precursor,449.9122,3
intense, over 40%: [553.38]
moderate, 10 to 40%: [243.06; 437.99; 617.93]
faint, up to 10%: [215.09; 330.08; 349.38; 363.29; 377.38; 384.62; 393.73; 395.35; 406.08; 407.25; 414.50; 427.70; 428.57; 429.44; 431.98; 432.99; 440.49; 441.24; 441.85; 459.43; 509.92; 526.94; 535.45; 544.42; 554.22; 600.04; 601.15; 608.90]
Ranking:
1. LESTQTAVRGSAK | high, 99%
Modifications: none | Elemental formula: C55H98N18O21 | Theoretical neutral mass: 1346.7154 Da | Share of listed intensity explained: 72% | Source protein: Cell wall-associated protease (wprA, P54423) | Location: 741-753
Interpreted peaks:
509.92 → y10 2+
553.38 → y11 2+
617.93 → y12 2+
243.06 → b2
544.42 → y11-H2O 2+
608.90 → y12-H2O 2+
215.09 → a2

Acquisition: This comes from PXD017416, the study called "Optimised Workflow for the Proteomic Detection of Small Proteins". The sample originates from Bacillus subtilis subsp. subtilis str. 168. Experimental condition: strain: 168 trp+; material: cells; extract: Lys-C digest; method: LTQ Orbitrap Elite, CID. Fragmentation mode: CID. Fragment m/z values are accurate only to about 0.5.